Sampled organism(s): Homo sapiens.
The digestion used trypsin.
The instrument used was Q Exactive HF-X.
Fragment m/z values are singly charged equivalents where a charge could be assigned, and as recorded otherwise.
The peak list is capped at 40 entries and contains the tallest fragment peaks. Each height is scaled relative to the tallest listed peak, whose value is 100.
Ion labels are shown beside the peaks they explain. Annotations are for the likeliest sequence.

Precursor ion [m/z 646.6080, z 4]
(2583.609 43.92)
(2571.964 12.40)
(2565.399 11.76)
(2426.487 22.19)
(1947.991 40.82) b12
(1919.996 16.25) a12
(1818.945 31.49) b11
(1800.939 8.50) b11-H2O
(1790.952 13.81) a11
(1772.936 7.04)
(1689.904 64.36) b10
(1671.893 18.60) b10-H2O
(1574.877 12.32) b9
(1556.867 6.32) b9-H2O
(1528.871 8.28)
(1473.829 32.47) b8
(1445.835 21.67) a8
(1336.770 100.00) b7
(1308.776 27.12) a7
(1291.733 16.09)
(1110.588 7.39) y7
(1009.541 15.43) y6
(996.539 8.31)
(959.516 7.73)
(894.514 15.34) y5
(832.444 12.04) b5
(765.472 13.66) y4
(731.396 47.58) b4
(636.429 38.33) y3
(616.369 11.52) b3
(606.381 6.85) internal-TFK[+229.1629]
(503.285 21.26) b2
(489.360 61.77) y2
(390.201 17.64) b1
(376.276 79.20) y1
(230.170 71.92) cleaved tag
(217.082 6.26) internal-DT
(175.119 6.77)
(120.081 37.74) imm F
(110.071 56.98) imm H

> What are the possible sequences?
[+229.1629]-C[+57.0215]LLDTFK[+229.1629]HTDEEFLK[+229.1629]
Reliability: 0.99

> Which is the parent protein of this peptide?
Integrin-linked kinase-associated serine/threonine phosphatase 2C (ILKAP, Q9H0C8), residues 190 to 204.